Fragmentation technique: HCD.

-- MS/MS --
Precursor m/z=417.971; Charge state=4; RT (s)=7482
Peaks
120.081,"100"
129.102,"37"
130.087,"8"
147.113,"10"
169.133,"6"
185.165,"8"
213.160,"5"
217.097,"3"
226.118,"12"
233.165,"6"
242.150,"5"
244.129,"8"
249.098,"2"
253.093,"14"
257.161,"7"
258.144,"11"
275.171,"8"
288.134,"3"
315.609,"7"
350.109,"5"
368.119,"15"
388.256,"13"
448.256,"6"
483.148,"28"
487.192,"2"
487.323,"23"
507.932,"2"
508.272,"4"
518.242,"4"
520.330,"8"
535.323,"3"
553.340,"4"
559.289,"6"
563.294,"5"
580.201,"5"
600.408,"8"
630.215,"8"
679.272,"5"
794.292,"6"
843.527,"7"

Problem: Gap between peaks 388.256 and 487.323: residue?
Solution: A residue mass of 99.068, that of valine (V), matches the observed gap of 99.067.

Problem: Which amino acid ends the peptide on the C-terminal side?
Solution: Lysine (K)

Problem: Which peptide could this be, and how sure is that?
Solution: FDDHDPVDKIVLQK
ID confidence: 99%

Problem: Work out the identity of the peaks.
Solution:
m/z 120.081: immonium F
m/z 129.102: y1-H2O
m/z 130.087: y1-NH3
m/z 147.113: y1
m/z 185.165: internal IV-CO
m/z 213.160: internal IV
m/z 242.150: internal LQ
m/z 244.129: internal DK
m/z 253.093: internal DH
m/z 257.161: y2-H2O
m/z 258.144: y2-NH3
m/z 275.171: y2
m/z 315.609: b5(2+)
m/z 368.119: internal DDH
m/z 388.256: y3
m/z 483.148: internal DDHD
m/z 487.323: y4
m/z 507.932: y13(3+)
m/z 520.330: y9(2+)
m/z 600.408: y5
m/z 630.215: b5
m/z 843.527: y7